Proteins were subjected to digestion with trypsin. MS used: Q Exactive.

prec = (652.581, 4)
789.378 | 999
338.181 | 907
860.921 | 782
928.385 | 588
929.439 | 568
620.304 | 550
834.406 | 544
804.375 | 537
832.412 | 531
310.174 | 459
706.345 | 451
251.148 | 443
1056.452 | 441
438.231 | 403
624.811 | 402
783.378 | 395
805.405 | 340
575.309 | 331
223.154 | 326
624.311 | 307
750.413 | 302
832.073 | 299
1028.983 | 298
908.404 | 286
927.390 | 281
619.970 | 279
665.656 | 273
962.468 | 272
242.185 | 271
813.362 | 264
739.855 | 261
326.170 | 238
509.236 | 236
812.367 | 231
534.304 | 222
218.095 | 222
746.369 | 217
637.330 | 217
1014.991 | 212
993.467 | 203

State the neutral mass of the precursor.
2606.295 Da; that is (m/z − 1.00728) times 4.

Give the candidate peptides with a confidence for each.
LKEELHHLETEALRPEEDGAYK [99%]

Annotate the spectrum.
310.174	y2
438.231	y4
908.404	y8
624.811	y11++
739.855	y13++
804.375	y14++
860.921	y15++
929.439	y16++
619.970	y16+++
665.656	y17+++
746.369	y19+++
789.378	y20+++
832.073	y21+++
624.311	y21++++
242.185	b2
750.413	b6
223.154	internal-LH-CO
251.148	internal-LH
509.236	internal-EELH
620.304	y16+++ 13C
832.412	y21+++ 13C